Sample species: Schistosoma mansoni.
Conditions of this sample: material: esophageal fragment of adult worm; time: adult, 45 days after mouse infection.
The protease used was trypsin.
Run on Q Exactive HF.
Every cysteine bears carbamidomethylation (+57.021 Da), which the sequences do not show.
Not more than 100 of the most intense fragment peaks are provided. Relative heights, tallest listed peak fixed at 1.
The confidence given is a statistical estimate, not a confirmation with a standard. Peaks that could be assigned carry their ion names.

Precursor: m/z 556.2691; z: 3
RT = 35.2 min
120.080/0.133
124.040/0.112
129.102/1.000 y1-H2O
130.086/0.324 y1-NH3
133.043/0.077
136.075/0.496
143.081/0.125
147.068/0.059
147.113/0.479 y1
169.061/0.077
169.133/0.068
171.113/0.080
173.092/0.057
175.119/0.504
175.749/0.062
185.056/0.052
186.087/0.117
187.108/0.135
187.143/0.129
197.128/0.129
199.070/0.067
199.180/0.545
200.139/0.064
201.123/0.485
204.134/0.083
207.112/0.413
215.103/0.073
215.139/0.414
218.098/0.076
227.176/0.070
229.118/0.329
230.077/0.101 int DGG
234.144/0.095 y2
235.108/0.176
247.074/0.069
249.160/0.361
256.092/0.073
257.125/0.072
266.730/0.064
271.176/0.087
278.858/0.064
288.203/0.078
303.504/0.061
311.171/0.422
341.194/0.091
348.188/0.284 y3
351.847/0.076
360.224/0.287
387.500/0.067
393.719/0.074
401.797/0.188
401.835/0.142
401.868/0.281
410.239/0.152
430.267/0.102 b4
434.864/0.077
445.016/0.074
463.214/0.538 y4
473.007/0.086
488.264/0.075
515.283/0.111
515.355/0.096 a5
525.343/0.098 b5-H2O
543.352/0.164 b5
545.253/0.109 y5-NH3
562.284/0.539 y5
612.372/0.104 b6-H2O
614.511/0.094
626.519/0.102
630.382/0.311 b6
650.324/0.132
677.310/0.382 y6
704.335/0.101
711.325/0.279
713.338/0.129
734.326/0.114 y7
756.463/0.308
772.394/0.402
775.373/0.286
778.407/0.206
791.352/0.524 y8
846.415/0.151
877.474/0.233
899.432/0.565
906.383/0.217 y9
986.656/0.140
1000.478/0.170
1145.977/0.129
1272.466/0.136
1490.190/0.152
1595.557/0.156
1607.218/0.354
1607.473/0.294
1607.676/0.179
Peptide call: KLSTLSMDGGDVDNSK
Confidence: 0.99
Mods: none
Molecular formula: C67H115N19O28S
Monoisotopic mass: 1665.7880 Da
Mass error: -1.5 ppm
Matched intensity: 30%
Bonds covered: 12 of 15
From protein: Vesicle-fusing ATPase (G4VMW9)
Species: Schistosoma mansoni